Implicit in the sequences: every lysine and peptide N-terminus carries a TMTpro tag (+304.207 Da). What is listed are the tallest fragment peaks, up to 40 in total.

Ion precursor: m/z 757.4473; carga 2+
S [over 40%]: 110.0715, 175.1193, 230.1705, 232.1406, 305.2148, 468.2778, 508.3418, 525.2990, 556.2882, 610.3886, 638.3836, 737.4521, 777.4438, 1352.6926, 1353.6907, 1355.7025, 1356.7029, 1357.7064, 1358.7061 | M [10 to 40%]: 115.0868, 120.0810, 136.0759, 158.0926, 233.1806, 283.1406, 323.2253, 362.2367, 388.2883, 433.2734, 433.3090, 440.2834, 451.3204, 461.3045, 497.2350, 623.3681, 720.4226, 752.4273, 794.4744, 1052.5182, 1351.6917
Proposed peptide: YGLVGPN[+0.9840]GK (confidence 99%)
Elemental formula: C57[13C]14H114N12[15N]4O19
Calculated mass: 1512.8797 Da
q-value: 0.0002
Protein match: ATP-binding cassette sub-family F member 1 (ABCF1, Q8NE71)
Location: 332-340
Taxon: Homo sapiens
Neutral mass: 1512.880 Da
Peaks accounted for: 136.0759 = imm Y, 305.2148 = cleaved tag, 433.3090 = y1-H2O, 440.2834 = a1, 451.3204 = y1, 468.2778 = b1, 508.3418 = y2, 525.2990 = b2, 610.3886 = a3, 623.3681 = y3, 638.3836 = b3, 720.4226 = y4, 737.4521 = b4, 777.4438 = y5, 794.4744 = b5

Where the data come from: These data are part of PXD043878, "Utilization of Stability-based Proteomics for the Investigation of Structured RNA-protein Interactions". The sample material stems from Homo sapiens. Recorded for this sample: strain: LNCaP; material: nuclear lysate. Proteins were proteolysed with trypsin. Fragmentation by HCD; spectra measured on Orbitrap Exploris 480.